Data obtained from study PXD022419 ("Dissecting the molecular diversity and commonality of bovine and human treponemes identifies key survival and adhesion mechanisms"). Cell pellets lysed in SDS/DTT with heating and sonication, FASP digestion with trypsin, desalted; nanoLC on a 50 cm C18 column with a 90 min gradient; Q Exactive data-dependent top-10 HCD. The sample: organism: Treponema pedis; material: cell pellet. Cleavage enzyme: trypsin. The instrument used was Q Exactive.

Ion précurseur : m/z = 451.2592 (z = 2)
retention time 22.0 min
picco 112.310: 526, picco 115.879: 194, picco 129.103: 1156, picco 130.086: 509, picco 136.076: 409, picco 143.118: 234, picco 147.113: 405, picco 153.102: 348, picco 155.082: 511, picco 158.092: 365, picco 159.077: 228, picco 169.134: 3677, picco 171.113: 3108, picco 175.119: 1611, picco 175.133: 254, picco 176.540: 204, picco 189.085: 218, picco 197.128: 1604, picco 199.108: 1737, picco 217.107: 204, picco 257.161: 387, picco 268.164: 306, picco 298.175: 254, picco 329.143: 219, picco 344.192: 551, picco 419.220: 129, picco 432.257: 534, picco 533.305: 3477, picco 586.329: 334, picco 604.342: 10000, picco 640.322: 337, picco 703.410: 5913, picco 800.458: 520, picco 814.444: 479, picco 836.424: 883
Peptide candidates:
- TPVATASVR 99%
PTMs: none | Monoisotopic mass: 900.5029 Da | Precursor mass error: +1.1 ppm | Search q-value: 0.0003 | Protein: FecR protein domain-containing protein (TPE_2136, S5ZW88) | Measured neutral mass: 900.504 Da | Order not shown by the fragments: A6-V8
Assignments: y1-NH3 at 158.092, int AS at 159.077, int PV-CO at 169.134, a2 at 171.113, y1 at 175.119, int PV at 197.128, b2 at 199.108, y2-NH3 at 257.161, int PVA at 268.164, b3 at 298.175, y3-NH3 at 344.192, y4 at 432.257, y5 at 533.305, y6-H2O at 586.329, y6 at 604.342, y7 at 703.410, y8 at 800.458